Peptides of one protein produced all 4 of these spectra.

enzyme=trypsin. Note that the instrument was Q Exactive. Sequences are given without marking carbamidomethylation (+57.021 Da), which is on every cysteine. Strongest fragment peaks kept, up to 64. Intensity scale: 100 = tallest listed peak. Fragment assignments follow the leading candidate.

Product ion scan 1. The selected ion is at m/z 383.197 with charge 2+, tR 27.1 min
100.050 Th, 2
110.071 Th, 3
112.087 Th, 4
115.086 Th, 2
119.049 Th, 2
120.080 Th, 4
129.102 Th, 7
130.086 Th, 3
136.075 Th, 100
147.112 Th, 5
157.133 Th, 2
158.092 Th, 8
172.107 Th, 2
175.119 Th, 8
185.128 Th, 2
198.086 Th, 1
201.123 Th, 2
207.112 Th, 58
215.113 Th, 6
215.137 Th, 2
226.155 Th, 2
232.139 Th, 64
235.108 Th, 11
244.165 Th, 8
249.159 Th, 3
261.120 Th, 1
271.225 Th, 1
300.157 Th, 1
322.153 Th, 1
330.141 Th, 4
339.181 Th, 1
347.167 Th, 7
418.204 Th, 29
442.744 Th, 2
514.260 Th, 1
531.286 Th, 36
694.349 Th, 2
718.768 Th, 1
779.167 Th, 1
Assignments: 175.12: y1 +R; 232.14: y2 +G; 347.17: y3 +D; 418.20: y4 +A; 531.29: y5 +L; 694.35: y6 +Y; 235.11: b2 +AY; 158.09: y1-NH3; 215.11: y2-NH3; 330.14: y3-NH3; 514.26: y5-NH3; 207.11: a2; 157.13: LA-CO internal; 185.13: LA internal; 300.16: LAD internal; 112.09: R-NH3 immonium; 136.08: Y immonium
Sequence: AYLADGR
Confidence: secure, 99%

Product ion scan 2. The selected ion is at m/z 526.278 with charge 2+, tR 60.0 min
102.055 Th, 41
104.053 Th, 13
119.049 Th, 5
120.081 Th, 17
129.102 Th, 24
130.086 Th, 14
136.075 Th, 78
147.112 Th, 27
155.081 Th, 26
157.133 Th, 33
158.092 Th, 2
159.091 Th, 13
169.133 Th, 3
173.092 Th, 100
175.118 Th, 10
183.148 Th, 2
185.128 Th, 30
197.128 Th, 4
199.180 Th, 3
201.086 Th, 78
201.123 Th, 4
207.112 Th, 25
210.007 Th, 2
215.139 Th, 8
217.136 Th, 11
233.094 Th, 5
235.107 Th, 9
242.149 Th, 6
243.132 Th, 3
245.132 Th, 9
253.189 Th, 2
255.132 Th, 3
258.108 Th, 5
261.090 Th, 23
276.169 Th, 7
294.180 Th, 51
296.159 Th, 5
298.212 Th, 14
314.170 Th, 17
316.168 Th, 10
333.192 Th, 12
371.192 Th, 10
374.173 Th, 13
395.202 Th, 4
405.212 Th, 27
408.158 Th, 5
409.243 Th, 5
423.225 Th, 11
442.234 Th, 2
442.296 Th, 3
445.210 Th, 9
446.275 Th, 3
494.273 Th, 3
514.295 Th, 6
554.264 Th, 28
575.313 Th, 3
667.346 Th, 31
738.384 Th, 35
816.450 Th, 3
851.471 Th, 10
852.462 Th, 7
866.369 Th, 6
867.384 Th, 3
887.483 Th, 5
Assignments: 147.11: y1 +K; 294.18: y2 +F; 423.23: y3 +E; 554.26: y4 +M; 667.35: y5 +L; 738.38: y6 +A; 851.47: y7 +L; 201.09: b2 +AE; 314.17: b3 +L; 129.10: y1-H2O; 130.09: y1-NH3; 276.17: y2-H2O; 405.21: y3-H2O; 296.16: b3-H2O; 173.09: a2; 157.13: LA-CO internal; 185.13: LA internal; 215.14: EL-CO internal; 217.14: LM-CO internal; 233.09: ME-CO internal; 243.13: EL internal; 245.13: LM internal; 261.09: ME internal; 298.21: LAL internal; 316.17: ALM internal; 374.17: LME internal; 408.16: MEF internal; 445.21: ALME internal; 102.06: E immonium; 104.05: M immonium; 120.08: F immonium
Sequence: AELALMEFK
Confidence: secure, 99%

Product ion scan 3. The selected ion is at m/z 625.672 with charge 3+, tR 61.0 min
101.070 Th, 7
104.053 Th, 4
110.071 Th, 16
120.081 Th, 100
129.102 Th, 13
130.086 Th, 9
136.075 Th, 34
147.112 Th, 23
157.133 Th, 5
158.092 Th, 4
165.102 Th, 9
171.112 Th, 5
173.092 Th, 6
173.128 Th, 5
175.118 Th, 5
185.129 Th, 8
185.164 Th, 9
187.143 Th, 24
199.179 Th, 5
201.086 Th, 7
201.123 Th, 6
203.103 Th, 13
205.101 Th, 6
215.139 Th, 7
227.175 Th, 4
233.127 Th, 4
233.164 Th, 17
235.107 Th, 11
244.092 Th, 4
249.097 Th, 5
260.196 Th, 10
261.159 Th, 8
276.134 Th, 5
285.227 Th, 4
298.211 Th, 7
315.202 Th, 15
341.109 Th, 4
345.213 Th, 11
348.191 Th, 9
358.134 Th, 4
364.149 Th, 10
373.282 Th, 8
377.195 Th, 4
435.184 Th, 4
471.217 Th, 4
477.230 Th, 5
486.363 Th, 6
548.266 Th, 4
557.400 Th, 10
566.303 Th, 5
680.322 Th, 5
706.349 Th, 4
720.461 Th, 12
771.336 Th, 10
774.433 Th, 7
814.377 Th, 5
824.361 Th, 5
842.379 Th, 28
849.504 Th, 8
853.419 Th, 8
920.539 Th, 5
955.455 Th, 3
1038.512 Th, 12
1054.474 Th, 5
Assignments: 147.11: y1 +K; 260.20: y2 +I; 373.28: y3 +L; 187.14: y3²⁺; 486.36: y4 +L; 557.40: y5 +A; 720.46: y6 +Y; 849.50: y7 +E; 920.54: y8 +A; 276.13: b2 +FQ; 771.34: b6; 842.38: b7 +A; 955.46: b8 +L; 129.10: y1-H2O; 130.09: y1-NH3; 824.36: b7-H2O; 814.38: a7; 157.13: AL-CO internal; 173.09: EA-CO internal; 185.13: AL internal; 199.18: LL-CO internal; 201.09: EA internal; 227.18: LL internal; 235.11: YA internal; 298.21: ALL internal; 348.19: YAL internal; 364.15: AEY internal; 435.18: AEYA internal; 477.23: LAEY internal; 101.07: Q immonium; 110.07: H immonium; 120.08: F immonium; 136.08: Y immonium
Sequence: FQQHTEALAEYALLIK
Confidence: secure, 99%

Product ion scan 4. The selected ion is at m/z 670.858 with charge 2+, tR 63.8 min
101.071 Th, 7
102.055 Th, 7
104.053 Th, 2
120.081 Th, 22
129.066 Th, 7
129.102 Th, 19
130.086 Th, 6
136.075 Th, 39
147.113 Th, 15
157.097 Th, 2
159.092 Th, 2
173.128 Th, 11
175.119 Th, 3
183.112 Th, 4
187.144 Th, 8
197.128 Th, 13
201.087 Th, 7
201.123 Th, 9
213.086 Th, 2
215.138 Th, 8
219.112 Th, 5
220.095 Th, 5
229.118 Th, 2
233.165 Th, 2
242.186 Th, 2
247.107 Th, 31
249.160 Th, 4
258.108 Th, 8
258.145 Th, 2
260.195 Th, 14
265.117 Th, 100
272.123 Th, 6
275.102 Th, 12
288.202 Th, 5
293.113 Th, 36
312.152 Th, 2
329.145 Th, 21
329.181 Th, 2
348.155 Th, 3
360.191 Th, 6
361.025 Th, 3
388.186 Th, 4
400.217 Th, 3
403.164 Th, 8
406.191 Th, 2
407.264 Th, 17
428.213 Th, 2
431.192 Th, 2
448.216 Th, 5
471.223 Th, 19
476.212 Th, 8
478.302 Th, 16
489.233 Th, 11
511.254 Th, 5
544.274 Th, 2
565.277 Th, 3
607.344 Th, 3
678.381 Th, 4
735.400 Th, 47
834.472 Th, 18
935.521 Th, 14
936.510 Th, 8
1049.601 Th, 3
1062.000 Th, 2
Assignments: 147.11: y1 +K; 260.20: y2 +L; 407.26: y3 +F; 478.30: y4 +A; 607.34: y5 +E; 678.38: y6 +A; 735.40: y7 +G; 834.47: y8 +V; 935.52: y9 +T; 293.11: b2 +EY; 129.10: y1-H2O; 130.09: y1-NH3; 242.19: y2-H2O; 275.10: b2-H2O; 388.19: b3-H2O; 489.23: b4-H2O; 102.06: a1; 265.12: a2; 101.07: GA-CO internal; 129.07: GA internal; 157.10: VG internal; 173.13: TV-CO internal; 183.11: TV-H2O internal; 187.14: LT-CO internal; 197.13: LT-H2O internal; 201.09: AE internal; 201.12: TV internal; 215.14: LT internal; 219.11: AF internal; 258.11: GAE internal; 258.15: TVG internal; 272.12: AEA internal; 329.15: GAEA internal; 329.18: TVGA internal; 348.16: EAF internal; 120.08: F immonium; 136.08: Y immonium
Sequence: EYLTVGAEAFLK
Confidence: secure, 99%

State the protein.
Restriction endonuclease type IV Mrr domain-containing protein (HMPREF9195_01052, A0AA87NM58, Treponema medium).

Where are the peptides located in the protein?
AYLADGR (72-78), AELALMEFK (79-87), FQQHTEALAEYALLIK (114-129), EYLTVGAEAFLK (331-342).

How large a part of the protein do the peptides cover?
10% of the sequence (44 out of 456 residues).